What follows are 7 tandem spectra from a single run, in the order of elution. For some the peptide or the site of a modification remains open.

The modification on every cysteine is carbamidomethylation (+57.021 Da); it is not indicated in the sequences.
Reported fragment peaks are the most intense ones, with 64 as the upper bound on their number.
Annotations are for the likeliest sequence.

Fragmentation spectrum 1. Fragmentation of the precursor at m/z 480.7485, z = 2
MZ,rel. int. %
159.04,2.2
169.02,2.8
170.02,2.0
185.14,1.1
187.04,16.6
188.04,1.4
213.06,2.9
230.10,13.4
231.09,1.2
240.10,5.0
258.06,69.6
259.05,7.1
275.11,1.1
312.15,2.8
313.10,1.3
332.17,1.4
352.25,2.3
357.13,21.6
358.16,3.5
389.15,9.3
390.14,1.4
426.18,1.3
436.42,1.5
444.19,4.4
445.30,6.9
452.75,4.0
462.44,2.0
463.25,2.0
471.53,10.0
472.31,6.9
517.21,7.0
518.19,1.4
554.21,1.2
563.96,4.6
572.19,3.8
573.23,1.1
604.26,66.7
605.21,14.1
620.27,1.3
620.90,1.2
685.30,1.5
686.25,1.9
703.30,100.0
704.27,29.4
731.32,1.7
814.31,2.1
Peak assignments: y3 +GAK at 275.11; y4 +G at 332.17; y5 +G at 389.15; y6 +Q at 517.21; y7 +S at 604.26; y8 +V at 703.30; y8++ at 352.25; y9++ +W at 445.30; b2 +AW at 258.06; b3 +V at 357.13; b4 +S at 444.19; b5 +Q at 572.19; b9 at 814.31; b2-H2O at 240.10; a2 at 230.10; p-H2O++ at 471.53; Imm-W at 159.04; b3 isotope at 358.16; y5 isotope at 390.14; y6 isotope at 518.19; b5 isotope at 573.23; y7 isotope at 605.21; y8 isotope at 704.27
Peptide candidates:
1. AWVSQGGGAK: secure, 99%
Elemental formula: C42H65N13O13; Monoisotopic mass: 959.4825 Da; Specificity: one end was not made by the enzyme

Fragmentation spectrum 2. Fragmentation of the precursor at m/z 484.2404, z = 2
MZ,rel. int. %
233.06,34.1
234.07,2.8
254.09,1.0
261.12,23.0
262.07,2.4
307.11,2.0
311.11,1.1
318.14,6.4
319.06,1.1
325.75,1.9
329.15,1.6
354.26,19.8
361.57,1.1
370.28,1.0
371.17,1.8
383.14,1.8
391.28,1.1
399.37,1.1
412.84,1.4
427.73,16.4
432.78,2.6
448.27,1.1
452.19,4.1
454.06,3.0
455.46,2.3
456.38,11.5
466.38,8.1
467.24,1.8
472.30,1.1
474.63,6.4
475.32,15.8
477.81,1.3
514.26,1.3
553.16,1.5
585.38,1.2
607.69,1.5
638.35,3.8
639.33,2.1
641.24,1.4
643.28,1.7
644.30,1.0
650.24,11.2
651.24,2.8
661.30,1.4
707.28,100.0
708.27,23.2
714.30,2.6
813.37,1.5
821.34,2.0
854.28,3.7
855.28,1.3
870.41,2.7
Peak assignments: y2 +CK at 307.11; y3 +M[+15.9949] at 454.06; y5 +PV at 650.24; y6 +G at 707.28; y6++ at 354.26; y7 +F at 854.28; y7++ at 427.73; b2 +LF at 261.12; b3 +G at 318.14; a2 at 233.06; p-H2O++ at 475.32; y5 isotope at 651.24; y6 isotope at 708.27; y7 isotope at 855.28
Peptide candidates:
1. LFGPVM[+15.9949]CK: secure, 99%
Elemental formula: C43H70N10O11S2; Monoisotopic mass: 966.4667 Da; Specificity: one end was not made by the enzyme

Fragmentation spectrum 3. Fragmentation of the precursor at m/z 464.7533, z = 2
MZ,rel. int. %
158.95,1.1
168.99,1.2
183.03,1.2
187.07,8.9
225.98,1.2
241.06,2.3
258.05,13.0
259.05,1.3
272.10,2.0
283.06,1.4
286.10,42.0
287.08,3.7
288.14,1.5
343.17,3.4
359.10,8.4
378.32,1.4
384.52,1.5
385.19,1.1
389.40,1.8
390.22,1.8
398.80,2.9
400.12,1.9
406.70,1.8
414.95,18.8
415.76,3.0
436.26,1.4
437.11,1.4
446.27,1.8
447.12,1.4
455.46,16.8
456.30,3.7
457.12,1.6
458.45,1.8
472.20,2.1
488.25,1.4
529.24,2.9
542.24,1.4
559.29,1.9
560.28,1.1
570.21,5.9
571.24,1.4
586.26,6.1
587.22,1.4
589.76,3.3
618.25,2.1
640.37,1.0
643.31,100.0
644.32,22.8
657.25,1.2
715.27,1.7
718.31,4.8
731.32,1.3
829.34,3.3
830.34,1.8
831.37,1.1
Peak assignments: y2 +PR at 272.10; y3 +S at 359.10; y4 +L at 472.20; y5 +G at 529.24; y6 +G at 586.26; y7 +G at 643.31; y8 +W at 829.34; y8++ at 414.95; b2 +VW at 286.10; b3 +G at 343.17; b6 +GGL at 570.21; a2 at 258.05; p-H2O++ at 455.46; b6 isotope at 571.24; y6 isotope at 587.22; y7 isotope at 644.32; y8 isotope at 830.34
Peptide candidates:
1. VWGGGLSPR: secure, 99%
Elemental formula: C42H65N13O11; Monoisotopic mass: 927.4926 Da; Specificity: one end was not made by the enzyme

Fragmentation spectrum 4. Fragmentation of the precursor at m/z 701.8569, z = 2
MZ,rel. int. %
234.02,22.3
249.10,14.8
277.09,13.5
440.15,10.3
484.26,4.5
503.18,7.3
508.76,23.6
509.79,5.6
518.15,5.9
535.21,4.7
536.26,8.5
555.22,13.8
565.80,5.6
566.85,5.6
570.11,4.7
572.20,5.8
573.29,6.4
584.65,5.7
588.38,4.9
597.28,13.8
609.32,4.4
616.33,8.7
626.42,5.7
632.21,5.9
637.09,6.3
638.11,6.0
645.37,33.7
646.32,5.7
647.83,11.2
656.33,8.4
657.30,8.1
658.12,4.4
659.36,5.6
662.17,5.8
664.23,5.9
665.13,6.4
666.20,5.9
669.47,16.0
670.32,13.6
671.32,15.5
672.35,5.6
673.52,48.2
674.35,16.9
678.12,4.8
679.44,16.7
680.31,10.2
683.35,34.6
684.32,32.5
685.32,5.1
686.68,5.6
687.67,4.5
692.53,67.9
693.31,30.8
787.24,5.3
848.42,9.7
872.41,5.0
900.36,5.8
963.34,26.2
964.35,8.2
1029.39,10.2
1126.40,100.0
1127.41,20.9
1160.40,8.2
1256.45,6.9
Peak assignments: y4 at 503.18; y5 +I at 616.33; y7 +TM at 848.42; y8 +D at 963.34; y9 +Y at 1126.40; y10++ +H at 632.21; b2 +[+26.0157]-IH at 277.09; b3 +Y at 440.15; b4 +D at 555.22; b5 +T at 656.33; b6 +M at 787.24; b7 +I at 900.36; b8 +E at 1029.39; b9++ +N at 572.20; b10 +L at 1256.45; a2 at 249.10; a7 at 872.41; p-H2O++ at 692.53; y8 isotope at 964.35; y9 isotope at 1127.41
Peptide candidates:
1. [+26.0157]-IHYDTMIENLK: favoured, 70%

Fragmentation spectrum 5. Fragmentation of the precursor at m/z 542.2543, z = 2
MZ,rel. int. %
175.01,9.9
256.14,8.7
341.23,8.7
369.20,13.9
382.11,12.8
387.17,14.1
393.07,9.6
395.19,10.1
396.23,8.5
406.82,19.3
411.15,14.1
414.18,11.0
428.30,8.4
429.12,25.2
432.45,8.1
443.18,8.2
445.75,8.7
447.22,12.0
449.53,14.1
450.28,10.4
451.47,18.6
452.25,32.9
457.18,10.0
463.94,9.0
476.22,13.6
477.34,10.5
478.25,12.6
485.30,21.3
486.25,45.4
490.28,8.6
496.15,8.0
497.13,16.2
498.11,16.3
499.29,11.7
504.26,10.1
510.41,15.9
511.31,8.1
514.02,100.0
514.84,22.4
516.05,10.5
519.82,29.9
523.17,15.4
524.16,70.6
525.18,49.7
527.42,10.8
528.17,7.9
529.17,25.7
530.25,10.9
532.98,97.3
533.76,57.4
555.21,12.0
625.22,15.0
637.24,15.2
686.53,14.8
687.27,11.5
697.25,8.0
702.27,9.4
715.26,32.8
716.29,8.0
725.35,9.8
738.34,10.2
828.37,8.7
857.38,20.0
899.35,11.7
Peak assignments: y1 +R at 175.01; y3 +PD at 387.17; y4 +H at 524.16; y5 +T at 625.22; y6 +L at 738.34; y8++ +AC at 485.30; b6 at 697.25; y3-H2O at 369.20; p-H2O++ at 532.98
Peptide candidates:
1. NACLTHPDR: secure, 99%
Elemental formula: C43H70N16O15S; Monoisotopic mass: 1082.4927 Da; Specificity: one end was not made by the enzyme

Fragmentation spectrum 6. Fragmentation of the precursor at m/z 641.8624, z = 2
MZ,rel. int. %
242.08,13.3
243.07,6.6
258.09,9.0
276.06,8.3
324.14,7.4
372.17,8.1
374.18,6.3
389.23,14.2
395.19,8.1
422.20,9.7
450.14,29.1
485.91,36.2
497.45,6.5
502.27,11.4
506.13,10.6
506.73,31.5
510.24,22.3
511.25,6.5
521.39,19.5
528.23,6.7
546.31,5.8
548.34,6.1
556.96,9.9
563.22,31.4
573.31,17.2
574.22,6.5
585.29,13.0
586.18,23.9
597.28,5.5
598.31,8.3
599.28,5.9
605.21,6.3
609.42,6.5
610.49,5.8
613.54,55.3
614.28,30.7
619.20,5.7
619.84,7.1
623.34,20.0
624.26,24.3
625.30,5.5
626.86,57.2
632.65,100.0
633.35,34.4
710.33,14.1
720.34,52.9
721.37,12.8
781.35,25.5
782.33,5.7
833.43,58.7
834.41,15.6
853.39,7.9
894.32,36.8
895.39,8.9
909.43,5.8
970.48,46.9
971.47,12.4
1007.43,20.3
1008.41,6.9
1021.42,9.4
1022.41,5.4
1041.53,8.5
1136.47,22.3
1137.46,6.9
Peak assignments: y2 +EK at 276.06; y3 +L at 389.23; y4 +L at 502.27; y5 +A at 573.31; y6 +F at 720.34; y7 +L at 833.43; y8 +H at 970.48; y8++ at 485.91; y9 +A at 1041.53; y9++ at 521.39; y10++ +A at 556.96; y11++ +G at 585.29; b3 +[+26.0157]-SGA at 242.08; b5 +AH at 450.14; b6 +L at 563.22; b7 +F at 710.33; b8 +A at 781.35; b9 +L at 894.32; b10 +L at 1007.43; b11 +E at 1136.47; y2-H2O at 258.09; y3-NH3 at 372.17; a5 at 422.20; p-H2O++ at 632.65; y5 isotope at 574.22; y6 isotope at 721.37; b8 isotope at 782.33; y7 isotope at 834.41; b9 isotope at 895.39; y8 isotope at 971.47; b10 isotope at 1008.41; b11 isotope at 1137.46
Peptide candidates:
1. [+26.0157]-SGAAHLFALLEK: favoured, 80%

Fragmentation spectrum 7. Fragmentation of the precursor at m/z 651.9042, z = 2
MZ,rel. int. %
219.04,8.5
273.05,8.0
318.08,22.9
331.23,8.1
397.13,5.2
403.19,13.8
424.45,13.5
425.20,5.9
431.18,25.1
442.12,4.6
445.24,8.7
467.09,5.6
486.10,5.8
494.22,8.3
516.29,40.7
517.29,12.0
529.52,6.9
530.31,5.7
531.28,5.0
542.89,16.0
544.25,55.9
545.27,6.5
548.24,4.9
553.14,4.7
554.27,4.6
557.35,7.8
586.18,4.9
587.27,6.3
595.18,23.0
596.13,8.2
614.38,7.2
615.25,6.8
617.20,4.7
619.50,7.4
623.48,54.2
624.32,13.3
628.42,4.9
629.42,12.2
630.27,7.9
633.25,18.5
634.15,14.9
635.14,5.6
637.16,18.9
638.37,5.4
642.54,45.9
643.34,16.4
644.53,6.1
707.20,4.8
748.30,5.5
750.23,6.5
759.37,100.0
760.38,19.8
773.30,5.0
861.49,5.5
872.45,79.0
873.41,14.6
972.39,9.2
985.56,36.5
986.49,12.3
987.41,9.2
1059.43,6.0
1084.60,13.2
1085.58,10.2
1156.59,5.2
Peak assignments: y3 +LAK at 331.23; y5 +LI at 557.35; y7 +N[+0.9840]S at 759.37; y8 +L at 872.45; y9 +L at 985.56; y10 +V at 1084.60; y10++ at 542.89; b2 +FA at 219.04; b3 +V at 318.08; b4 +L at 431.18; b5 +L at 544.25; b9 at 972.39; b10 +L at 1085.58; b11 +A at 1156.59; a4 at 403.19; a5 at 516.29; p-H2O++ at 642.54; b5 isotope at 545.27; y7 isotope at 760.38; y8 isotope at 873.41; y9 isotope at 986.49
Peptide candidates:
1. FAVLLN[+0.9840]SLILAK: secure, 98%
Elemental formula: C63H107N13O16; Monoisotopic mass: 1301.7959 Da

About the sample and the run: Sample details: run type: standard; material: synthetic tryptic peptide pool. Note that the data were acquired on Orbitrap Fusion ETD with CID fragmentation. Fragment tolerance: 0.5 m/z. Origin: chemical peptide synthesis.